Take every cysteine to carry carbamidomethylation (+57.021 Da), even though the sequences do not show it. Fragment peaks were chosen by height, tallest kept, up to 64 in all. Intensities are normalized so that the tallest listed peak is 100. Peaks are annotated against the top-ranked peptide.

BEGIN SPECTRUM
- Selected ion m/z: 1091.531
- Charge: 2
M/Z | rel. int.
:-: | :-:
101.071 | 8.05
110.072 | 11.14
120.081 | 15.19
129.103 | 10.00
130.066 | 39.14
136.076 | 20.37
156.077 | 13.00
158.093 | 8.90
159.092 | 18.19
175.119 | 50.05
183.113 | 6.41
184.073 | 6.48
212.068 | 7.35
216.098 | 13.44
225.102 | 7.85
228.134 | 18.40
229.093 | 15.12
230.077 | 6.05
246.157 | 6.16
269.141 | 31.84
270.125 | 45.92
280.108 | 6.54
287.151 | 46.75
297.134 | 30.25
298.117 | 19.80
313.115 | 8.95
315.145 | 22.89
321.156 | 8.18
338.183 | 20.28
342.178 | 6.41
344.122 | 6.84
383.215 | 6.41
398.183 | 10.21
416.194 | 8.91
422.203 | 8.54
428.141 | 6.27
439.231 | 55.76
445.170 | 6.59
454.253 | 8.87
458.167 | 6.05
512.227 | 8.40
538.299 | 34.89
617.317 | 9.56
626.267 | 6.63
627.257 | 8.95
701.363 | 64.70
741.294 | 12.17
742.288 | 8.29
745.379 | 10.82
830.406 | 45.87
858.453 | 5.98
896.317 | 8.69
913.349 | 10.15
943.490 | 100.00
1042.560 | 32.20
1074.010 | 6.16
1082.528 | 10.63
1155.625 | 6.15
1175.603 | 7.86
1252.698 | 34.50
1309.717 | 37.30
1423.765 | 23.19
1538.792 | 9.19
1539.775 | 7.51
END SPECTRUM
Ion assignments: 175.119 = y1 +R, 338.183 = y2 +Y, 439.231 = y3 +T, 538.299 = y4 +V, 701.363 = y5 +Y, 830.406 = y6 +E, 943.490 = y7 +L, 1042.560 = y8 +V, 1252.698 = y10 +PL, 1309.717 = y11 +G, 1423.765 = y12 +N, 1538.792 = y13 +D, 315.145 = b2 +QW, 416.194 = b3 +T, 158.093 = y1-NH3, 321.156 = y2-NH3, 422.203 = y3-NH3, 297.134 = b2-H2O, 298.117 = b2-NH3, 398.183 = b3-H2O, 512.227 = b4-H2O, 626.267 = b5-H2O, 627.257 = b5-NH3, 741.294 = b6-H2O, 742.288 = b6-NH3, 913.349 = b8-NH3, 101.071 = a1, 287.151 = a2, 1082.528 = p-H2O(2+), 216.098 = int(TN), 229.093 = int(NN), 230.077 = int(ND), 344.122 = int(NND), 445.170 = int(TNND), 458.167 = int(NNDN), 136.076 = Y immonium, 159.092 = W immonium
Putative peptide: QWTNNDNGPLVLEYVTYR (prob. 99%)
PTMs: none | Chemical formula: C98H144N26O31 | Calculated mass: 2181.0491 Da | Intensity explained: 72% | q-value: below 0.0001 | Protein's organism: Neurospora crassa

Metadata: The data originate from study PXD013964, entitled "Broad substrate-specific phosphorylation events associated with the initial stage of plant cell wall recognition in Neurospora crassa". Sample organism: Neurospora crassa. Sample conditions: strain: FGSC 2489; genotype: wild type; medium: Vogel's salts, pre-grown on 2% sucrose; treatment: D-galacturonic acid + L-rhamnose; dose: 1 mM each; time: 2 minute. Protease: trypsin. The peptides were measured on Q Exactive.